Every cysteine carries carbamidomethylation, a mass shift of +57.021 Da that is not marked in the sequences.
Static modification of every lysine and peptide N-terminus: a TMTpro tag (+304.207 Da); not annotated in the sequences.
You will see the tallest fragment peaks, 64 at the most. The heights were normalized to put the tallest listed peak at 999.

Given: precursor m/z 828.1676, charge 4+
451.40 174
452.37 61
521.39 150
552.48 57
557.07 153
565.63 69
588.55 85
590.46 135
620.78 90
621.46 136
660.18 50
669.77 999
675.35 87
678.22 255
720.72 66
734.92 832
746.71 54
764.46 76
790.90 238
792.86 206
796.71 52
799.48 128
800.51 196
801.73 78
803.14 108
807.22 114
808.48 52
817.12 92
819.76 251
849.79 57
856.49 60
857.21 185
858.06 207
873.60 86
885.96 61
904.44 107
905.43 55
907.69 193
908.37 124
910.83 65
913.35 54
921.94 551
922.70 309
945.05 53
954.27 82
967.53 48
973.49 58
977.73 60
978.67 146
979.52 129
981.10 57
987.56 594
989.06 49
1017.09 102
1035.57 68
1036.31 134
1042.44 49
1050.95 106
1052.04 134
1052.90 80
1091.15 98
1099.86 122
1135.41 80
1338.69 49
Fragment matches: y_1 (451.40) | y_2 (588.55) | y_3 (675.35) | y_9^2 (669.77) | y_12^2 (856.49) | y_14^2 (978.67) | y_16^2 (1099.86) | y_20^3 (907.69) | b_3 (590.46) | b_5 (904.44) | b_6^2 (521.39) | b_7^2 (557.07) | b_9^2 (678.22) | b_8^2 or y_8^2 (620.78) | y_13^2 or b_13^2 (921.94) | y_1 isotope (452.37) | b_5 isotope (905.43)
Suggested sequence: IGDWQHAQNIMDQMPPYYAASHK (prob. 0.99)
PTMs: only the fixed ones
Molecular formula: C136[13C]14H223N35[15N]4O41S2
Theoretical neutral mass: 3308.6356 Da
Precursor error: +1.7 ppm
Bond coverage: 10 of 22
Measured neutral mass: 3308.641 Da
Residues whose order the peaks leave open: I1-D3, W4-Q5, Q8-N9, I10-M11, D12-M14, P15-A20

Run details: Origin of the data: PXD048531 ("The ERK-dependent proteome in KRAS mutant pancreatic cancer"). The sample was prepared from Homo sapiens. Conditions of this sample: material: cultured cells; health: pancreatic ductal adenocarcinoma (KRAS mutant); extract: total peptides (global proteome); multiplexed conditions: SCH772984 1 uM vs vehicle (DMSO), 1 h and 24 h; fraction: 16. Proteolysis was carried out with trypsin. The measurements used Orbitrap Fusion Lumos as the mass spectrometer and CID for fragmentation. Fragment tolerance: 0.5 m/z.